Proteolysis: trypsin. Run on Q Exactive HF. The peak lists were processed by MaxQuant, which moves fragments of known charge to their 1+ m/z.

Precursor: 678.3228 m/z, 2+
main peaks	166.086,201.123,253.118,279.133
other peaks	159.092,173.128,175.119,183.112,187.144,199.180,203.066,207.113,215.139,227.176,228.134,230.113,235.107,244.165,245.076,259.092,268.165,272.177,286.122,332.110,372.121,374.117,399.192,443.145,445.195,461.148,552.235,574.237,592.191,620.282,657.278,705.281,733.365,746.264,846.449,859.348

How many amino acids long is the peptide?
12 residues in total.

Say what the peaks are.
{"166.086": "y1", "173.128": "a2", "183.112": "b2-18", "187.144": "TI-28 internal", "199.180": "IL-28 internal", "201.123": "b2", "203.066": "SD internal", "215.139": "TI internal", "227.176": "IL internal", "235.107": "y2-18", "245.076": "DE internal", "253.118": "y2", "259.092": "EE internal", "332.110": "SDE internal", "374.117": "DEE internal", "445.195": "b4", "574.237": "b5", "705.281": "b6", "859.348": "b8-18"}

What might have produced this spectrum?
1. LSDEEMATILSF, probability 0.99